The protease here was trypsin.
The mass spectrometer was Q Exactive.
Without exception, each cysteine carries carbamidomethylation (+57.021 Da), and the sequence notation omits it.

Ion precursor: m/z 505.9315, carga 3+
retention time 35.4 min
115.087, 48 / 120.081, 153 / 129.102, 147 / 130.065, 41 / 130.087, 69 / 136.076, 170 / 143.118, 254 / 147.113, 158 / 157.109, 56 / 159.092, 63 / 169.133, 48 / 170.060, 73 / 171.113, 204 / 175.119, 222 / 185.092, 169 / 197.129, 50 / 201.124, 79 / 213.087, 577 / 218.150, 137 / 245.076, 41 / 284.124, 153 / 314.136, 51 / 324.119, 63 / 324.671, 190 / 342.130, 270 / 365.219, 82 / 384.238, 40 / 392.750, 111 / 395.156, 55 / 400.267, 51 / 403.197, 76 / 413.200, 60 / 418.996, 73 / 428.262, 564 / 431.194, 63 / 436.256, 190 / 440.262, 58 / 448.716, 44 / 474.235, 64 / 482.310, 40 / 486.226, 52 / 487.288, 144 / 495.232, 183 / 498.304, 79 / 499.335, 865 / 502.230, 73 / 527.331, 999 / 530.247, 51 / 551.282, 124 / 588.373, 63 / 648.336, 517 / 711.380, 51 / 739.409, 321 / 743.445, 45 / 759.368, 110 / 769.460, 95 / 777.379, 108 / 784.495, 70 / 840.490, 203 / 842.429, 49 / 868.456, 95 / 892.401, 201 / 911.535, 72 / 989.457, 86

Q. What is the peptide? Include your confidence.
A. RLTGVPDEPDAFAK
Conf.: 99%

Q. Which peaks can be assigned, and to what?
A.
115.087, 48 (?) / 120.081, 153 (imm F) / 129.102, 147 (y1-H2O) / 130.065, 41 (?) / 130.087, 69 (y1-NH3) / 136.076, 170 (?) / 143.118, 254 (?) / 147.113, 158 (y1) / 157.109, 56 (?) / 159.092, 63 (?) / 169.133, 48 (VP-CO internal) / 170.060, 73 (?) / 171.113, 204 (?) / 175.119, 222 (?) / 185.092, 169 (PD-CO internal) / 197.129, 50 (VP internal) / 201.124, 79 (y2-NH3) / 213.087, 577 (PD internal) / 218.150, 137 (y2) / 245.076, 41 (DE internal) / 284.124, 153 (PDA internal) / 314.136, 51 (?) / 324.119, 63 (PDE-H2O internal) / 324.671, 190 (y6++) / 342.130, 270 (PDE internal) / 365.219, 82 (y3) / 384.238, 40 (?) / 392.750, 111 (?) / 395.156, 55 (?) / 400.267, 51 (a4) / 403.197, 76 (?) / 413.200, 60 (?) / 418.996, 73 (?) / 428.262, 564 (b4) / 431.194, 63 (PDAF internal) / 436.256, 190 (y4) / 440.262, 58 (?) / 448.716, 44 (?) / 474.235, 64 (?) / 482.310, 40 (?) / 486.226, 52 (y9-H2O++) / 487.288, 144 (?) / 495.232, 183 (y9++) / 498.304, 79 (?) / 499.335, 865 (a5) / 502.230, 73 (PDAFA internal) / 527.331, 999 (b5) / 530.247, 51 (?) / 551.282, 124 (y5) / 588.373, 63 (?) / 648.336, 517 (y6) / 711.380, 51 (?) / 739.409, 321 (b7) / 743.445, 45 (?) / 759.368, 110 (y7-H2O) / 769.460, 95 (?) / 777.379, 108 (y7) / 784.495, 70 (?) / 840.490, 203 (?) / 842.429, 49 (?) / 868.456, 95 (b8) / 892.401, 201 (y8) / 911.535, 72 (?) / 989.457, 86 (y9)

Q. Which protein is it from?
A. Molybdopterin molybdenumtransferase (moaA, Q0RC11), residues 220 to 233.

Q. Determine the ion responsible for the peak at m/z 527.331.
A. The m/z 527.331 peak is b5, meaning the first 5 residues (RLTGV), charge 1+.